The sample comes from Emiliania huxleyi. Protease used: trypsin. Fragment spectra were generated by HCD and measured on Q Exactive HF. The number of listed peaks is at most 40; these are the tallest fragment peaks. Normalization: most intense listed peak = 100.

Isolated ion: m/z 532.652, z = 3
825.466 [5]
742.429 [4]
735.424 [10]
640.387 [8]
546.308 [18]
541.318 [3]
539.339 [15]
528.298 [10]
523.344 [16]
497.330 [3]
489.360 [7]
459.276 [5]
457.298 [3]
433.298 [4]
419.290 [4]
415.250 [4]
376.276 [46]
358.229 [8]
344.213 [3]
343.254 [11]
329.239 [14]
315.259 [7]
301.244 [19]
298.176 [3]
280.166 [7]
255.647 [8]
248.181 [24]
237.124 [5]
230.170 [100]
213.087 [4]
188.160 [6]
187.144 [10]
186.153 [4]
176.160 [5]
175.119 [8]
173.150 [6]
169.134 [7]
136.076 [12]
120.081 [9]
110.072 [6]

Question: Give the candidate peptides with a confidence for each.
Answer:
  [+229.1629]-QTSPVTITYK[+229.1629]: 0.99

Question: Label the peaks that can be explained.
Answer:
imm(Y)	136.076
whole tag	230.170
internal-PVT-H2O	280.166
internal-PVT	298.176
b1	358.229
y1	376.276
b2	459.276
b3-H2O	528.298
y2	539.339
b3	546.308
y3	640.387
b5	742.429
b6-H2O	825.466